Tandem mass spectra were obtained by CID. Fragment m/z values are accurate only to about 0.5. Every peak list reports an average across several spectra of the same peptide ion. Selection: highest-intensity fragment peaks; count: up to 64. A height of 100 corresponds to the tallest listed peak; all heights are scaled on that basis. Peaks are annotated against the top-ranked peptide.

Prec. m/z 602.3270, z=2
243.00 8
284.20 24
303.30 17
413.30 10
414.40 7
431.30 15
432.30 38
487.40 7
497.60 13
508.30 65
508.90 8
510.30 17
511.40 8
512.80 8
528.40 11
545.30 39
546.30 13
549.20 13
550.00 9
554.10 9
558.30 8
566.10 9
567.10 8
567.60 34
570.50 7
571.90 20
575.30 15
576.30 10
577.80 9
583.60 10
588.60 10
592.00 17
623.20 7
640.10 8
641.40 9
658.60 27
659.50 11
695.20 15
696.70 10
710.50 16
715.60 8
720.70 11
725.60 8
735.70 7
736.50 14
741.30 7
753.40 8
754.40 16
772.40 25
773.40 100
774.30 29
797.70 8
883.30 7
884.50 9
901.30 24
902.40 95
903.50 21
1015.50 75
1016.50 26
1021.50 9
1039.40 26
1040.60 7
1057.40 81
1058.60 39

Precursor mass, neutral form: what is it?
The neutral mass is 1202.639 Da, from (m/z − 1.00728) × 2.

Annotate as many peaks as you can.
b3-18 284.20; y3 303.30; b4-18 413.30; b4 431.30; y4 432.30; y9^2 508.30; y5 545.30; y6-17 or b6-18 641.40; y6 658.60; y6 isotope 659.50; b7-18 754.40; b7 772.40; y7 773.40; y7 isotope 774.30; b8-18 883.30; b8 901.30; y8 902.40; y8 isotope 903.50; y9 1015.50; y9 isotope 1016.50; b10-18 1039.40; b10-18 isotope 1040.60; b10 1057.40; b10 isotope 1058.60

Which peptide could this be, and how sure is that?
STLEDLLEGVK - 0.99